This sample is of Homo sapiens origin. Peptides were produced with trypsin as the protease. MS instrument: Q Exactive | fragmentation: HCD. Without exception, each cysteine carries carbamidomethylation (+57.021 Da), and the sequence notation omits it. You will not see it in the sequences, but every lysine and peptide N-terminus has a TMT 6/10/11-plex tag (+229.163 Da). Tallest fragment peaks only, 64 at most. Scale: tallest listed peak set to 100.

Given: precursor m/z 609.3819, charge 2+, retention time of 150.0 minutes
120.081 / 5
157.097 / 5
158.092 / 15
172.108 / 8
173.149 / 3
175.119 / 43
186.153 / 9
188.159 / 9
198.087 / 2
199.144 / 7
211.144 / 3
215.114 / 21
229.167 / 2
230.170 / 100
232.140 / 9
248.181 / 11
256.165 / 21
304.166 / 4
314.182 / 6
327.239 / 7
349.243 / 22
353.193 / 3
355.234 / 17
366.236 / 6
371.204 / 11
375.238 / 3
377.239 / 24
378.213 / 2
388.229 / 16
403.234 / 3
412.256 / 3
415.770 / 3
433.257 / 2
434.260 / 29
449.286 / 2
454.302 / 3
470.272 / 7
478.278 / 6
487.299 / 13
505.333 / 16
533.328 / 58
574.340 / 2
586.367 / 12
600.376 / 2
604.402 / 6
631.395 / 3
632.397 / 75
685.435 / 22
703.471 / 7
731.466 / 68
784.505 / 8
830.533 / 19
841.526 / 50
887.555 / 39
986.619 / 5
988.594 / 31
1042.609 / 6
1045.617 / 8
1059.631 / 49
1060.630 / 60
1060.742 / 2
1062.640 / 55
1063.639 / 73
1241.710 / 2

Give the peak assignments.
{"y1 +R": 175.119, "y2 +G": 232.140, "y4 +GV": 388.229, "y5 +V": 487.299, "y6 +V": 586.367, "y7 +V": 685.435, "y8 +V": 784.505, "y9 +G": 841.526, "b1 +F": 377.239, "b2 +G": 434.260, "b3 +V": 533.328, "b4 +V": 632.397, "b5 +V": 731.466, "b6 +V": 830.533, "b7 +G": 887.555, "b8 +V": 986.619, "y1-NH3": 158.092, "y2-NH3": 215.114, "y3-NH3": 314.182, "y4-NH3": 371.204, "y5-NH3": 470.272, "a1": 349.243, "a3": 505.333, "a4": 604.402, "a5": 703.471, "precursor-H2O²⁺": 600.376, "internal GV": 157.097, "internal VV": 199.144, "internal GVV": 256.165, "internal GVVV": 355.234, "immonium F": 120.081, "whole tag": 230.170}

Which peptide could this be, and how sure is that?
1. FGVVVVGVGR (confident)

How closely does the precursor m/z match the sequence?
Using the theoretical m/z of 609.3820, one obtains an error of -0.2 ppm.

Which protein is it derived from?
Biliverdin reductase A (BLVRA, P53004), residues 9 to 18.

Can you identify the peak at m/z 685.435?
The m/z 685.435 peak is y7, meaning the last 7 residues (VVVGVGR), charge 1+.

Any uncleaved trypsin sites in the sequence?
Missed sites: 0.